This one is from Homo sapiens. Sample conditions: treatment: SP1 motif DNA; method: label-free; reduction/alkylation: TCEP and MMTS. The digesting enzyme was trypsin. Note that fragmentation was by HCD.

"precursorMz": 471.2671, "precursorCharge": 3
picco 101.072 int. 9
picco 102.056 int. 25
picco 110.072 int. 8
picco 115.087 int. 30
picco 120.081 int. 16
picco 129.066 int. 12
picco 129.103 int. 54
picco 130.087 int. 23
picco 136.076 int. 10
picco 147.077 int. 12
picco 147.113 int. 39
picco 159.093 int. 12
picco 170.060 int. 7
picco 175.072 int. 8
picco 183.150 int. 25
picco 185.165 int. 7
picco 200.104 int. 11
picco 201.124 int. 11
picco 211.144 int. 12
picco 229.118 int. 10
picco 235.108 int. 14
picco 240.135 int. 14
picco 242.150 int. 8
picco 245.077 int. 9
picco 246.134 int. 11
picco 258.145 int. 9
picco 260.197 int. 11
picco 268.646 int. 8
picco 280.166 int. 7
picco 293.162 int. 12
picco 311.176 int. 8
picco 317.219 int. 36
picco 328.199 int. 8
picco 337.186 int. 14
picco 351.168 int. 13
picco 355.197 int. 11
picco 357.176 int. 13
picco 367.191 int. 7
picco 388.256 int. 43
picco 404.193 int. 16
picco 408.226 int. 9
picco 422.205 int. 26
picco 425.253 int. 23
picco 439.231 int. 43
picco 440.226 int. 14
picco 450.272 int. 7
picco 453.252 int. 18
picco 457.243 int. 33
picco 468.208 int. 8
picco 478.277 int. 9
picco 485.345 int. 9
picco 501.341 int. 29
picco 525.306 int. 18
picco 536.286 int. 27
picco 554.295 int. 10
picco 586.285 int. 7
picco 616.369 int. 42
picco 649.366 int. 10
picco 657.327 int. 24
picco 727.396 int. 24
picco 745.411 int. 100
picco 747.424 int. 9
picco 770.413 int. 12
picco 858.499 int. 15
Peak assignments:
* 147.113 = y1 +K
* 260.197 = y2 +L
* 317.219 = y3 +G
* 388.256 = y4 +A
* 501.341 = y5 +L
* 616.369 = y6 +D
* 745.411 = y7 +E
* 858.499 = y8 +L
* 478.277 = y9^2 +P
* 258.145 = b2 +EK
* 457.243 = b4 +AQ
* 554.295 = b5 +P
* 129.103 = y1-H2O
* 130.087 = y1-NH3
* 727.396 = y7-H2O
* 240.135 = b2-H2O
* 311.176 = b3-H2O
* 439.231 = b4-H2O
* 536.286 = b5-H2O
* 268.646 = b5-H2O^2
* 649.366 = b6-H2O
* 102.056 = a1
* 129.066 = internal-AG
* 183.150 = internal-PL-CO
* 200.104 = internal-AQ
* 201.124 = internal-DL-CO
* 211.144 = internal-PL
* 229.118 = internal-DL
* 242.150 = internal-LAG
* 245.077 = internal-ED
* 328.199 = internal-KAQ
* 357.176 = internal-DLAG
* 425.253 = internal-KAQP
* 101.072 = imm(Q)
Peptide: EKAQPLEDLAGLK (confidence 0.99)
Theoretical neutral mass: 1410.7718 Da; Share of listed intensity explained: 67%; Bond coverage: 10 of 12; Source protein: Proliferation marker protein Ki-67 (MKI67, P46013); Location: 1459-1471; Organism: Homo sapiens; Residues the ladder does not order: E1-K2, A3-Q4